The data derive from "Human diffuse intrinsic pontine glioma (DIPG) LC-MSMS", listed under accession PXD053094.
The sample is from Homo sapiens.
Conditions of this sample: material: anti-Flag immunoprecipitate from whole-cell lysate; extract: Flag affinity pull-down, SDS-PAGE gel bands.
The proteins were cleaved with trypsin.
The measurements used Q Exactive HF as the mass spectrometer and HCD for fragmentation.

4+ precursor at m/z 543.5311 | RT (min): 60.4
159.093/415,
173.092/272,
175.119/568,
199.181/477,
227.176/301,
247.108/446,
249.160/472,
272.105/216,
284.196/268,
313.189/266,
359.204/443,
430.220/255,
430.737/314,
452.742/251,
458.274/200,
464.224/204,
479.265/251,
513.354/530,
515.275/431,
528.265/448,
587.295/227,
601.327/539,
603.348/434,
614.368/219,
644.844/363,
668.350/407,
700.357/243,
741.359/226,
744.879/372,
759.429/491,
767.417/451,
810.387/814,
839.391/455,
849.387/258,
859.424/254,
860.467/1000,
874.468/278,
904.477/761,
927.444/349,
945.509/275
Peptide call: QALPC(pam)VAESPTVHVEVHQR
Posterior probability: 0.35
Measured neutral mass: 2170.095 Da
Labelled peaks: 175.119: y1 | 313.189: b3 | 452.742: y7^2 | 601.327: y10^2 | 644.844: y11^2 | 668.350: y5 | 700.357: y12-18^2 | 744.879: y13^2 | 767.417: y6 | 904.477: y7